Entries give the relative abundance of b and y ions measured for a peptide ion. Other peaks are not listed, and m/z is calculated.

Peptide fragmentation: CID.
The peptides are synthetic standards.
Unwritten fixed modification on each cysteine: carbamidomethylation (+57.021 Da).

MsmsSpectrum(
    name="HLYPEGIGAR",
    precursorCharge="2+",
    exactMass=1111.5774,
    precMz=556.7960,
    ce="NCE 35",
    masses=[175.119,246.156,251.150,303.178,349.169,350.193,414.214,416.262,431.725,434.222,469.740,473.283,488.267,602.326,640.309,697.330,699.378,810.414,862.442,867.436,938.473,975.526],
    heights=[4,1,450,10,1,20,217,5,12,2,1,56,2,11,21,4,707,16,999,3,9,146],
    ion=["y1","y2","b2","y3","b6^2+","y7^2+","b3","y4","y8^2+","b8^2+","b9^2+","y5","y9^2+","y6","b5","b6","y7","b7","y8","b8","b9","y9"]
)

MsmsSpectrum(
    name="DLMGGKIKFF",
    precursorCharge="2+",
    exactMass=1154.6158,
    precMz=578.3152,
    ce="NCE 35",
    masses=[166.086,229.118,313.155,358.194,360.159,370.229,398.739,417.180,422.241,441.250,464.260,474.202,495.776,520.802,554.334,602.297,682.429,715.381,739.450,796.472,843.476,927.512,990.544,1040.596],
    heights=[48,270,372,10,55,18,87,53,26,144,778,53,999,421,153,78,84,348,170,828,509,431,113,4],
    ion=["y1","b2","y2","b7^2+","b3","y6^2+","y7^2+","b4","b8^2+","y3","y8^2+","b5","b9^2+","y9^2+","y4","b6","y5","b7","y6","y7","b8","y8","b9","y9"]
)

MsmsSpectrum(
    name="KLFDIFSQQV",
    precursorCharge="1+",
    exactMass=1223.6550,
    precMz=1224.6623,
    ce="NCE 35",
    masses=[374.203,389.255,461.235,504.282,608.304,617.366,721.388,764.434,836.415,851.466,979.525,983.483,1096.567,1107.583],
    heights=[6,42,51,108,39,236,97,419,6,274,790,33,32,999],
    ion=["y3","b3","y4","b4","y5","b5","y6","b6","y7","b7","b8","y8","y9","b9"]
)

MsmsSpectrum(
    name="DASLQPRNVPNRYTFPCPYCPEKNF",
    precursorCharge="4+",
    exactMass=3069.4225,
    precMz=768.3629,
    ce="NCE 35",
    masses=[269.137,274.103,280.129,317.663,387.187,397.679,408.224,441.725,450.241,479.210,491.259,504.595,515.246,527.737,537.267,538.278,587.301,596.807,612.299,619.652,626.948,634.320,656.278,674.858,697.313,705.346,729.813,730.336,756.389,780.336,794.350,806.913,813.044,820.384,845.395,852.735,861.868,880.447,888.409,895.421,928.974,931.107,933.116,939.919,957.413,981.511,985.806,996.940,1008.989,1045.467,1054.466,1057.516,1078.564,1139.047,1192.607,1214.497,1219.062,1230.073,1278.599,1311.550,1332.110,1342.628,1348.708,1396.158,1453.179,1458.618],
    heights=[3,14,30,44,22,57,30,10,7,10,91,16,72,194,9,16,33,12,26,66,27,371,261,48,69,130,54,67,54,6,249,181,311,8,18,246,13,847,53,162,27,111,145,32,73,44,10,12,999,183,255,17,3,208,2,8,148,2,2,8,34,2,1,4,1,1],
    ion=["y4^2+","b3","y2","y5^2+","b4","y6^2+","y3","b8^2+","b12^3+","y7^2+","b9^2+","b13^3+","b5","y8^2+","y4","b14^3+","b15^3+","b11^2+","b6","b16^3+","y14^3+","y5","y10^2+","b12^2+","y16^3+","b18^3+","y11^2+","y17^3+","b13^2+","y12^2+","y6","b14^2+","b20^3+","y19^3+","b21^3+","y20^3+","y13^2+","b15^2+","b22^3+","y21^3+","b16^2+","b23^3+","y22^3+","y14^2+","y7","b9","y24^3+","y15^2+","b17^2+","y16^2+","y8","b18^2+","b10","b19^2+","b11","y9","b20^2+","y19^2+","y20^2+","y10","b22^2+","y21^2+","b12","b23^2+","b24^2+","y11"]
)

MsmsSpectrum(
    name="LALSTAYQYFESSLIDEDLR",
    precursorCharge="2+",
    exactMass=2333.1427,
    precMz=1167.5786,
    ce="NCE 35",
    masses=[385.245,403.230,486.292,532.273,557.329,588.791,647.299,662.325,720.393,760.384,807.886,848.451,873.468,889.418,924.936,960.500,975.460,1011.515,1018.976,1047.532,1075.518,1111.037,1158.583,1176.574,1287.626,1323.643,1374.658,1461.690,1486.706,1574.774,1614.765,1687.858,1777.828,1802.885,1848.865,1931.927,1949.913],
    heights=[8,90,12,193,51,5,830,7,57,524,11,111,373,28,14,584,84,215,41,926,87,14,95,345,223,999,129,56,941,95,458,248,405,75,128,63,72],
    ion=["b4","y3","b5","y4","b6","y10^2+","y5","y11^2+","b7","y6","y13^2+","b8","y7","y14^2+","y15^2+","y8","y16^2+","b9","y17^2+","y9","y18^2+","y19^2+","b10","y10","b11","y11","b12","b13","y12","b14","y13","b15","y14","b16","y15","b17","y16"]
)

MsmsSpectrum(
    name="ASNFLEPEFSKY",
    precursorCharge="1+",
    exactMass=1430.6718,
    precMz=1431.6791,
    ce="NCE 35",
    masses=[397.208,420.188,533.272,544.277,662.314,673.319,759.367,770.372,888.410,899.415,1012.499,1035.478,1122.510,1159.567,1250.605,1273.610,1360.642],
    heights=[5,4,12,51,21,6,4,999,27,69,65,63,83,59,34,67,14],
    ion=["y3","b4","b5","y4","b6","y5","b7","y6","b8","y7","y8","b9","b10","y9","b11","y10","y11"]
)

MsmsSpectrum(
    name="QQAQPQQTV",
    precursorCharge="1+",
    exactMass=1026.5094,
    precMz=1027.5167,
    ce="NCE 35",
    masses=[328.162,347.193,456.220,475.251,553.273,572.304,681.331,700.362,771.400,809.390,899.458,910.438],
    heights=[9,18,44,4,21,999,53,81,77,115,6,154],
    ion=["b3","y3","b4","y4","b5","y5","b6","y6","y7","b7","y8","b8"]
)